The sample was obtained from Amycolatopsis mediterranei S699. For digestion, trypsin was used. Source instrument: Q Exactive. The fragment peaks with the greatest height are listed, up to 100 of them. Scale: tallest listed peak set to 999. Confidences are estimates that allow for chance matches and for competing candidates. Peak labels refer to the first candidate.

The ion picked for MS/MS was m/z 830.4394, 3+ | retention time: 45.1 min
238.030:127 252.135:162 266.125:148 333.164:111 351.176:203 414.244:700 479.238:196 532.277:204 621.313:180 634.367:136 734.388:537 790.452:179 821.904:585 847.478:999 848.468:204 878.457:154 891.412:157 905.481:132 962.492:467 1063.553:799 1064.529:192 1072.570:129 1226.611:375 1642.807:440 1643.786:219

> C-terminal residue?
Arginine (R)

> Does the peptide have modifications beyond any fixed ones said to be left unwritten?
No modification to report.

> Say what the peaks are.
m/z 414.24: y4
m/z 790.45: y7 +TFK
m/z 905.48: y8 +D
m/z 962.49: y9 +G
m/z 1063.55: y10 +T
m/z 532.28: y10^2
m/z 1226.61: y11 +Y
m/z 1642.81: y15
m/z 821.90: y15^2
m/z 878.46: y16^2 +I
m/z 351.18: b3 +NVH
m/z 479.24: b4 +Q
m/z 621.31: b6 +AA
m/z 734.39: b7 +L
m/z 847.48: b8 +I
m/z 333.16: b3-H2O
m/z 266.13: int. HQ

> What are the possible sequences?
NVHQAALIPTAFYTGDTFKPAAR (99%)